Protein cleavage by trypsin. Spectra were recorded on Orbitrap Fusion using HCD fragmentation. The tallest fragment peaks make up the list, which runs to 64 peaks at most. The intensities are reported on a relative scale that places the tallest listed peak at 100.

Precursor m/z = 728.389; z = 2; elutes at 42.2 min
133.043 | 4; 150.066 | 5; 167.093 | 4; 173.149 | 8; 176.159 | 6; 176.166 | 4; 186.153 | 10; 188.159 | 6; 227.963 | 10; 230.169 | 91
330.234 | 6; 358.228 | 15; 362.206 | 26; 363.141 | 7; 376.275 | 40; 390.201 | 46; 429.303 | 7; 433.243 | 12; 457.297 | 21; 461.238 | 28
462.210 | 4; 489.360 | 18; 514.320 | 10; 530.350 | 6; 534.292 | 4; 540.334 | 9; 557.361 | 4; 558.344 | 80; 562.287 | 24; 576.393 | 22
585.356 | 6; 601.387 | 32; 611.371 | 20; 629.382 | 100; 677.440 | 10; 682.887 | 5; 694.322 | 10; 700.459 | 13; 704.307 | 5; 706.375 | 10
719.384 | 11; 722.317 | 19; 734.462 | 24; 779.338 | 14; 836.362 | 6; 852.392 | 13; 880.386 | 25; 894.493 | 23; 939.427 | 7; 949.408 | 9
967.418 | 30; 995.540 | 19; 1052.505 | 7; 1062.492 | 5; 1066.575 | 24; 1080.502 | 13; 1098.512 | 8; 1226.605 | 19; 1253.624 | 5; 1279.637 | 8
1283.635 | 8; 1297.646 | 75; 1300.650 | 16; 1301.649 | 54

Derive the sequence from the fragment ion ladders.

The neutral mass calculated from the precursor m/z 728.389 and charge 2+ is 1454.763 Da.

y series, read from the C-terminus, beginning at water plus a proton (19.018):
y1 376.275: +357.257 = K(+229.16)
y2 489.360: +113.085 = L/I
y3 576.393: +87.033 = S
y4 677.440: +101.047 = T
y5 734.462: +57.022 = G
y6 894.493: +160.031 = C(+57.02)
y7 995.540: +101.047 = T
y8 1066.575: +71.035 = A
Intact peptide (MH+) less the final y ion: 389.20 = C(+57.02) with the terminal +229.16

Beginning at a proton (1.007), read the b ions from the N-terminus:
b1 390.201: +389.194 = C(+57.02) with the terminal +229.16
b2 461.238: +71.037 = A
b3 562.287: +101.049 = T
b4 722.317: +160.030 = C(+57.02)
b5 779.338: +57.021 = G
b6 880.386: +101.048 = T
b7 967.418: +87.032 = S
b8 1080.502: +113.084 = L/I
From: last b ion; to: whole peptide (MH+ - H2O); difference: 357.26 = K(+229.16)

Assigned peptide (+229.16)-C(+57.02)ATC(+57.02)GTSLK(+229.16), theoretical mass 1454.763 Da. The mass differences alone cannot distinguish L from I.

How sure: confident
Labelled peaks: 230.17 is whole tag, 390.20 is b_1, 376.28 is y_1, 967.42 is b_7, 461.24 is b_2, 362.21 is a_1, 880.39 is b_6, 562.29 is b_3, 1066.58 is y_8, 734.46 is y_5, 894.49 is y_6, 576.39 is y_3, 995.54 is y_7, 722.32 is b_4, 489.36 is y_2, 779.34 is b_5, 1080.50 is b_8, 852.39 is a_6, 433.24 is a_2, 719.38 is prec-H2O++, 694.32 is a_4, 677.44 is y_4, 949.41 is b_7-H2O, 1052.51 is a_8, 939.43 is a_7, 704.31 is b_4-H2O, 1062.49 is b_8-H2O, 534.29 is a_3, 133.04 is C(cam) immonium